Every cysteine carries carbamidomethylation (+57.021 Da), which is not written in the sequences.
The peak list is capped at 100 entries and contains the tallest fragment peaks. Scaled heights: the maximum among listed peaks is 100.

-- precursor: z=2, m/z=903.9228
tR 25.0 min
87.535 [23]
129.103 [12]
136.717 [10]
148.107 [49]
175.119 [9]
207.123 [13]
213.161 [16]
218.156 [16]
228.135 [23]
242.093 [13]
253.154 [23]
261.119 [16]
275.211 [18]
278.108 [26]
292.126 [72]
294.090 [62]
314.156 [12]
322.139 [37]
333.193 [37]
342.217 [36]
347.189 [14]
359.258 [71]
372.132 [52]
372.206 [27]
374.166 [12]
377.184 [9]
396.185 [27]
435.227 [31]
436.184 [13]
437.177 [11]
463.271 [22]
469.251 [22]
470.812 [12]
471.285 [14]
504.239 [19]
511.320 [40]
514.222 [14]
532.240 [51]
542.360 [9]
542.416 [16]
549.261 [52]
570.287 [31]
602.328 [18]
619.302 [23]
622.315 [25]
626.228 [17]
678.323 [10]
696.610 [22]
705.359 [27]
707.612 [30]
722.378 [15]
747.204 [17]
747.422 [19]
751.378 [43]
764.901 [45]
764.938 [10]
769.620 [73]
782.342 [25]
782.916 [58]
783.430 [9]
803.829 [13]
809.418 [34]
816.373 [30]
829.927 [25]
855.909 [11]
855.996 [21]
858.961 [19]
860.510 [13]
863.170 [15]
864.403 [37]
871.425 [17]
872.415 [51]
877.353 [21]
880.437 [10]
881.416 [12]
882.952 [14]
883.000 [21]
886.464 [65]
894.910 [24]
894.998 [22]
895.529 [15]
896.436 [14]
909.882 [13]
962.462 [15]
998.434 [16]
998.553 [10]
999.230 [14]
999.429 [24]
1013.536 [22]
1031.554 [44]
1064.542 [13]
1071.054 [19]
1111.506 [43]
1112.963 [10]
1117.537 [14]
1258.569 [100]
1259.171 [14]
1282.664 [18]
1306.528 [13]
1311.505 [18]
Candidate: SAYNIFISECFQEAK
Posterior probability: 0.99
Alternative assignments: none found
Modified residues: only the fixed ones
Elemental formula: C81H119N19O26S
Monoisotopic mass: 1805.8294 Da
Precursor mass error: +0.9 ppm
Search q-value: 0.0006
Precursor neutral mass: 1805.831 Da
Interpreted peaks: 129.103 -> y1-H2O | 322.139 -> b3 | 347.189 -> y3 | 436.184 -> b4 | 532.240 -> b5-NH3 | 549.261 -> b5 | 622.315 -> y5 | 678.323 -> b6-H2O | 782.342 -> y6 | 809.418 -> b7 | 816.373 -> y13-NH3(2+) | 894.910 -> precursor-H2O(2+) | 896.436 -> b8 | 998.434 -> y8 | 1111.506 -> y9 | 1258.569 -> y10

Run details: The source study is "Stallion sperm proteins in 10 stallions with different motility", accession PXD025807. In terms of species, the sample is from Equus caballus. Sample details: material: spermatozoa; method: reversed-phase UHPLC, positive ESI, Q-TOF, auto MS/MS, label-free. For digestion, trypsin was used. Peptide fragmentation: CID.